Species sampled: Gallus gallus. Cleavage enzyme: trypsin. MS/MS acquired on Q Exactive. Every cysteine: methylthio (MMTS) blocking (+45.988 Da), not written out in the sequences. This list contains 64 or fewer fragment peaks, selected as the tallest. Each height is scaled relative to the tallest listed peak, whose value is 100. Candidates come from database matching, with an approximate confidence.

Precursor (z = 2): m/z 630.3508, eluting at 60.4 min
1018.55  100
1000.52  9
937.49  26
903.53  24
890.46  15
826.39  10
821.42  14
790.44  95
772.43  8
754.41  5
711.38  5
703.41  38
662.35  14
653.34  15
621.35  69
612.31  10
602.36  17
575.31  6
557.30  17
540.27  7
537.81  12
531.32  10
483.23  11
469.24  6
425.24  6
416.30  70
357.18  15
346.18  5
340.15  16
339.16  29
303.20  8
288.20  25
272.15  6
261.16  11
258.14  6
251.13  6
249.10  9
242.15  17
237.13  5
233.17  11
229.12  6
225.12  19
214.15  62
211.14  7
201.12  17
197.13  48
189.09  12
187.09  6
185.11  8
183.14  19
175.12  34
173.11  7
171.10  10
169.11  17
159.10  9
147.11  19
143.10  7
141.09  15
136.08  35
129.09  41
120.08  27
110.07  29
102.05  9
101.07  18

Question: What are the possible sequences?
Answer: QIDLSTADLRK (0.99)

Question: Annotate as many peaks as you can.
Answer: 1018.55 [y9], 790.44 [y7], 416.30 [y3], 621.35 [parent-H2O++], 214.15 [a2], 703.41 [y6], 339.16 [b3-H2O], 903.53 [y8], 147.11 [y1], 225.12 [b2-NH3], 101.07 [a1], 242.15 [b2], 201.12 [internal LS], 557.30 [b5], 602.36 [y5], 340.15 [b3-NH3], 357.18 [b3], 189.09 [internal ST], 826.39 [b8-H2O], 531.32 [y4], 1000.52 [y9-H2O], 772.43 [y7-H2O], 540.27 [b5-NH3], 229.12 [internal ID]

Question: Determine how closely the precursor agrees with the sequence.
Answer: Against the calculated m/z of 630.3513, the error is -0.8 ppm.

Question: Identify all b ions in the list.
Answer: b2, b3 and b5.

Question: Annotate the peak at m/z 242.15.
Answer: mz=242.15; ion=b2; description=the first 2 residues (QI), charge 1+

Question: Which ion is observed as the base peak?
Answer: That peak, m/z 1018.55, is y9: the last 9 residues (DLSTADLRK), charge 1+.